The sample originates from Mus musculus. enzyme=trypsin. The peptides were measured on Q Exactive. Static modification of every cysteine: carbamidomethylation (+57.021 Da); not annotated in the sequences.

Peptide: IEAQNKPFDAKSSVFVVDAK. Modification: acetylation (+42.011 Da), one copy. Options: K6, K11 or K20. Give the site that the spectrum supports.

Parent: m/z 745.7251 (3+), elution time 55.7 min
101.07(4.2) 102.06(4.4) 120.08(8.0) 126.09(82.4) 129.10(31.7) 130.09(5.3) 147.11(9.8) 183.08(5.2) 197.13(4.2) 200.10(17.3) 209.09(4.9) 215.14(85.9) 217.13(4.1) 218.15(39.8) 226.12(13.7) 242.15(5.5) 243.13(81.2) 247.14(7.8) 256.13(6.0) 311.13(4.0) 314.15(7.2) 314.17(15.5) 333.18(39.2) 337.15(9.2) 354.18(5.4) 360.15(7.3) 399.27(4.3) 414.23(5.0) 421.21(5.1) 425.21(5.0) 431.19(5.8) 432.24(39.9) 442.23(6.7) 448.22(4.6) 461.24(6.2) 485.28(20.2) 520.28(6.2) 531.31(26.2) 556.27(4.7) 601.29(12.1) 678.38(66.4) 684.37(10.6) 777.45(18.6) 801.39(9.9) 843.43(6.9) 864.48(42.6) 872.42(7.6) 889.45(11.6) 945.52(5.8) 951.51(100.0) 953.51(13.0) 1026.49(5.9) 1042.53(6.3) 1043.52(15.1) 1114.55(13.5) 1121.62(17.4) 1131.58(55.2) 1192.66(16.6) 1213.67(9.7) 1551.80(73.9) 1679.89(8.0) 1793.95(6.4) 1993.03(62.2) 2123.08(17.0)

Compatible with y10 at 1121.62, y11 at 1192.66 and y14 at 1551.80: K11. Not compatible: K6. The ions y6 at 678.38, y8 at 864.48 and y9 at 951.51 fit K11 and not K20. The position is K11, as in IEAQNKPFDAK[Acetyl]SSVFVVDAK.

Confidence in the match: 0.99
Fragment assignments:
immonium Q 101.07
immonium E 102.06
immonium F 120.08
immonium K(ac)-NH3 126.09
y1-H2O 129.10
y1-NH3 130.09
y1 147.11
internal AQ 200.10
a2 215.14
y2 218.15
internal AK[Acetyl] 242.15
b2 243.13
internal VF 247.14
internal AQN 314.15
b3 314.17
y3 333.18
internal PFD 360.15
y4-H2O 414.23
internal SSVF 421.21
internal PFDA 431.19
y4 432.24
internal FVVD 461.24
y5 531.31
b5 556.27
internal PFDAK[Acetyl] 601.29
y6 678.38
b6 684.37
y7 777.45
y8 864.48
y9 951.51
b9-NH3 1026.49
b9 1043.52
b10 1114.55
y10 1121.62
y11 1192.66
y14 1551.80
y15 1679.89
y16 1793.95
y18 1993.03